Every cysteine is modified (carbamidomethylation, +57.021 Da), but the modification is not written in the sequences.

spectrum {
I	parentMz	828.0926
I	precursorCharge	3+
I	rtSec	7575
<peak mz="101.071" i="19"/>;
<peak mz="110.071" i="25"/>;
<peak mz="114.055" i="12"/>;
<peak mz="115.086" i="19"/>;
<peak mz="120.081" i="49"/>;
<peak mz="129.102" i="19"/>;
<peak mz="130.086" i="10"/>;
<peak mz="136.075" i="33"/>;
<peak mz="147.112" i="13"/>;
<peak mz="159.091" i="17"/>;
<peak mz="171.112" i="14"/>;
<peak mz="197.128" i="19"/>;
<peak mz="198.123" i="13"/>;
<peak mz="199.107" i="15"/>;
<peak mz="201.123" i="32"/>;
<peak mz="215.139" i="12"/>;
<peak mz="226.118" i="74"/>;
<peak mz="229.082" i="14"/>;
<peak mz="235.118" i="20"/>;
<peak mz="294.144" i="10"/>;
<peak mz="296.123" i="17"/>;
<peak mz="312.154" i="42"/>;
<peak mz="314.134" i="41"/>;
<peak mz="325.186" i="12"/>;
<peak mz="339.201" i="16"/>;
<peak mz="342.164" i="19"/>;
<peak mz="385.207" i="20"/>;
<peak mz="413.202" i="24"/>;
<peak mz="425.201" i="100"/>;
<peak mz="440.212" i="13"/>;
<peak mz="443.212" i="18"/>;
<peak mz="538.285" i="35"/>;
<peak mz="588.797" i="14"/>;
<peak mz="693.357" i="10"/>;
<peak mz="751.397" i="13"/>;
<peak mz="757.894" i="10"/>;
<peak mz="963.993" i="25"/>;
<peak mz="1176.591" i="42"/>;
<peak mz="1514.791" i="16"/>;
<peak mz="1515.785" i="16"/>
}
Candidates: {"(+42.01)-ADLTIPTDVPQIPQVDMISATSK": "90%"}
Error: -4.5 ppm; Bond coverage: 8 of 22; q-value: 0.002; Measured neutral mass: 2481.256 Da; Order taken from the database: P6-V9, P10-I12, P13-S22
Fragment assignments:
- immonium Q, 101.071
- b1, 114.055
- y1-18, 129.102
- y1-17, 130.086
- y1, 147.112
- b2, 229.082
- int(PTD-18), 296.123
- int(DVP), 312.154
- int(PTD), 314.134
- int(VPQ), 325.186
- int(PQI), 339.201
- b3, 342.164
- int(PTDV), 413.202
- b4-18, 425.201
- int(DVPQ), 440.212
- b4, 443.212
- b5-18, 538.285
- y11^2, 588.797
- y14^2, 757.894
- y18^2, 963.993
- y11, 1176.591
- y14, 1514.791
- y14 M+1, 1515.785

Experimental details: The sample originates from Brugia malayi. The enzyme used for digestion was trypsin. How were the spectra acquired? On Q Exactive, using HCD.